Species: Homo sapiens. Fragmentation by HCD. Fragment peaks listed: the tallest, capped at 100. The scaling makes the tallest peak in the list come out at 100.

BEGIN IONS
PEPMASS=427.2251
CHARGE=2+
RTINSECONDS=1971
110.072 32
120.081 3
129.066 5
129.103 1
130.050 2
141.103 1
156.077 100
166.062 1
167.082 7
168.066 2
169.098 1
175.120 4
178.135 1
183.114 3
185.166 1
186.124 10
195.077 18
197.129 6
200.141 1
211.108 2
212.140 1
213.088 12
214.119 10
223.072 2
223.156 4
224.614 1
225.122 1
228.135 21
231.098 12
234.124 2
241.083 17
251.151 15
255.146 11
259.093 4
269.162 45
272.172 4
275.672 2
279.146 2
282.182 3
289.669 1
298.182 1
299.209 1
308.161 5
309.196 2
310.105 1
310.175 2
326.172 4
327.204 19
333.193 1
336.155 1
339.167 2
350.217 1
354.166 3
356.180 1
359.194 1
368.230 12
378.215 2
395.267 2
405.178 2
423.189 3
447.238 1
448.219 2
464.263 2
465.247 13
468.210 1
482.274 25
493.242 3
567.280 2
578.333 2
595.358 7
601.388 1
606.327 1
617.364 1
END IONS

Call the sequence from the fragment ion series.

The 2+ precursor at m/z 427.2251 corresponds to a neutral mass of 852.436 Da.

y ions: C-terminus first, starting mass water plus a proton (19.018):
y1 156.077: +137.059 = H
y2 269.162: +113.085 = L/I
y3 368.230: +99.068 = V
y4 482.274: +114.044 = N
y5 595.358: +113.084 = L/I
From the last y ion to the intact peptide (MH+): 258.08 = a gap consistent with E + E

These singly charged ions give only part of the sequence: (258.08 Da)LNVLH. L stands for leucine or isoleucine, which have the same mass.

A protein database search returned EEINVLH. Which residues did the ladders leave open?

Gap 258.08 -> EE (258.085)
Whole peptide: calculated 852.434 Da, measured 852.436.

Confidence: almost certain, 99%
Annotation: immonium H (110.072), y_1+ (156.077), int(NV-CO) (186.124), int(IN-CO) (200.141), int(NV) (214.119), int(IN) (228.135), a_2+ (231.098), b_2-H2O+ (241.083), y_2-H2O+ (251.151), b_2+ (259.093), y_2+ (269.162), y_5-NH3++ (289.669), y_5++ (298.182), int(INV) (327.204), b_3-H2O+ (354.166), y_3+ (368.230), y_4-H2O+ (464.263), y_4-NH3+ (465.247), b_4-H2O+ (468.210), y_4+ (482.274), b_5-H2O+ (567.280), y_5-NH3+ (578.333), y_5+ (595.358)